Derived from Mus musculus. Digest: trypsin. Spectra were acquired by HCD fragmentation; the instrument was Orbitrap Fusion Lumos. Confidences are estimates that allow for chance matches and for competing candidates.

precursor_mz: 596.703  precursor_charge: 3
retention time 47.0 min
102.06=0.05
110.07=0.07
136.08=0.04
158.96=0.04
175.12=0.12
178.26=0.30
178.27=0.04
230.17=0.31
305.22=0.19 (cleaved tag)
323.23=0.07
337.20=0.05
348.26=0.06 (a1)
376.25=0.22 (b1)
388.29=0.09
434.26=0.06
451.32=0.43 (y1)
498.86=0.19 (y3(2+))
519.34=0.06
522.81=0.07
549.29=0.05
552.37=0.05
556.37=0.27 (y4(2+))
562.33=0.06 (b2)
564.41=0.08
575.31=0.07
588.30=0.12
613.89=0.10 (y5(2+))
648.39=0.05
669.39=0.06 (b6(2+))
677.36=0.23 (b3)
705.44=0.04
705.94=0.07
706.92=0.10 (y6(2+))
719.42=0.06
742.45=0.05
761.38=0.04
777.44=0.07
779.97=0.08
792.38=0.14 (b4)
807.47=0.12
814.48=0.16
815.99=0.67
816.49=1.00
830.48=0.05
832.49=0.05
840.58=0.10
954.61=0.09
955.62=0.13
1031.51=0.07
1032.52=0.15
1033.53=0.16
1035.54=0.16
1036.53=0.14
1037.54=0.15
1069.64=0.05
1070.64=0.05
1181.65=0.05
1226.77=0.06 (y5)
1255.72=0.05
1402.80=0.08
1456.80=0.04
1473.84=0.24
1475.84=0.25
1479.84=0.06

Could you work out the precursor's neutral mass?
Result 1787.087 Da; calc: (m/z − 1.00728) × 3.

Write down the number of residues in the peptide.
It has 7 residues.

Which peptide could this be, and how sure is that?
(+304.21)-AWN(+0.98)DIK(+304.21)K(+304.21), 0.98

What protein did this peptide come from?
Large ribosomal subunit protein uL4 (Rpl4, Q9D8E6), residues 176 to 182.

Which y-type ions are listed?
y1, y3, y4, y5 and y6.

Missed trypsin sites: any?
No cut occurred after K6, so the count is 1.